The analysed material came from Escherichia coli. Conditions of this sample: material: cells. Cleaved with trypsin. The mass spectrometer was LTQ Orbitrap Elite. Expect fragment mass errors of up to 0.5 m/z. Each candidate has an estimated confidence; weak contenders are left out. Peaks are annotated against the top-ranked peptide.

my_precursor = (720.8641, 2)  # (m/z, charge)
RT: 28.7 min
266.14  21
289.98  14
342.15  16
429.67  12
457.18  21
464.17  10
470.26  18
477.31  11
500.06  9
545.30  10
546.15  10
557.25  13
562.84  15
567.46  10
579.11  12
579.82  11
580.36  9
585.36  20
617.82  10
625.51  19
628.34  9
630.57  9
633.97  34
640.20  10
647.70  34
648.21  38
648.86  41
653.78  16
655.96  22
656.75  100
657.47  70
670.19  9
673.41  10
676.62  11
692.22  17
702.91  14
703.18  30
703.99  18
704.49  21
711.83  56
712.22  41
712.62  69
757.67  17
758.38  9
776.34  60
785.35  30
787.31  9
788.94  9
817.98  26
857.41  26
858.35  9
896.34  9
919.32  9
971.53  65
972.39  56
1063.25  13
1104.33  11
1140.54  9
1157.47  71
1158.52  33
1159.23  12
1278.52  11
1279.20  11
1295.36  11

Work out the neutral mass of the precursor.
1439.714 Da, where the mass equals 2 times (m/z − 1.00728).

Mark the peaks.
470.26 is y3 | 896.34 is y7 | 562.84 is y9(2+) | 545.30 is b4 | 673.41 is b5 | 857.41 is b7 | 971.53 is b8 | 1157.47 is b9 | 647.70 is b10(2+) | 266.14 is y2-18 | 1140.54 is b9-17 | 711.83 is prec-18(2+) | 858.35 is b7 iso1 | 1158.52 is b9 iso1

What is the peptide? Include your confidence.
RC[Carbamidomethyl]VEQLANWHK, probable

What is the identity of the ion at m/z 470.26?
The ion observed at m/z 470.26 is y3. It represents the last 3 residues (WHK), charge 1+.